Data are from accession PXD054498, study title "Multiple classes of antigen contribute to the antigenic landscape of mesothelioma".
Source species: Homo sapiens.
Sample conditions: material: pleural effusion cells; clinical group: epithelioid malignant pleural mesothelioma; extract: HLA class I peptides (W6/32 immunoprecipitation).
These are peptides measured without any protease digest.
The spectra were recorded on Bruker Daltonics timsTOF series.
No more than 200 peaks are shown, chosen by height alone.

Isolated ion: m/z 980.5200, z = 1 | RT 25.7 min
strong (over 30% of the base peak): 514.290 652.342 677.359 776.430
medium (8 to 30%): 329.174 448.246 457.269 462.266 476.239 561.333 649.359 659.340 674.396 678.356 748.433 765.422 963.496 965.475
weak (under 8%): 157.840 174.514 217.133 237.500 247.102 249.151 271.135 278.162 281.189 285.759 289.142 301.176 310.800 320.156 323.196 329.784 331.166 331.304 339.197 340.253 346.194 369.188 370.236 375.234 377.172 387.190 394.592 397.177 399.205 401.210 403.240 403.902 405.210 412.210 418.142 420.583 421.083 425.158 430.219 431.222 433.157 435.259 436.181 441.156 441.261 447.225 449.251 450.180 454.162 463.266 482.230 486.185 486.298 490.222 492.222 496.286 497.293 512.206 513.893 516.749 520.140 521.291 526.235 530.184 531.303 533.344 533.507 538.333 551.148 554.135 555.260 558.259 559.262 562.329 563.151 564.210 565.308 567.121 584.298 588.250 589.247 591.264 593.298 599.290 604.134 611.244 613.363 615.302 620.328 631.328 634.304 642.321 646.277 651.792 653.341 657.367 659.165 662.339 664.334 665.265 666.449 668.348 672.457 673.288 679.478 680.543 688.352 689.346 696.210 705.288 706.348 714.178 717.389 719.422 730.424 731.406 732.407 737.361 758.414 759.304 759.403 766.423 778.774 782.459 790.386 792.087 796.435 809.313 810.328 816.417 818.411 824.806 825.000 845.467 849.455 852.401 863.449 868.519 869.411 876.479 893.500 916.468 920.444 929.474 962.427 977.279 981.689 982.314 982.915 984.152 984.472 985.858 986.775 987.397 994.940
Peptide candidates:
* SQIKGYVW: high
PTMs: none
Chemical formula: C47H69N11O12
Precursor error: +0.0 ppm
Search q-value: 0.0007
Protein match: Gamma-secretase subunit PEN-2 (PSENEN, Q9NZ42)
Position in protein: 51-58
Organism: Homo sapiens
Precursor neutral mass: 979.513 Da
Order not shown by the fragments: none
Interpreted peaks: 652.342 (y5), 765.422 (y6), 893.500 (y7), 329.174 (b3), 457.269 (b4), 514.290 (b5), 677.359 (b6), 776.430 (b7), 876.479 (y7-NH3), 496.286 (b5-H2O), 659.340 (b6-H2O), 758.414 (b7-H2O), 759.403 (b7-NH3), 301.176 (a3), 486.298 (a5), 649.359 (a6), 748.433 (a7), 963.496 (p-NH3), 320.156 (internal GYV), 370.236 (internal QIK), 448.246 (internal KGYV), 462.266 (internal IKGY), 449.251 (internal KGYV M+1), 463.266 (internal IKGY M+1), 653.341 (y5 M+1), 678.356 (b6 M+1), 766.423 (y6 M+1)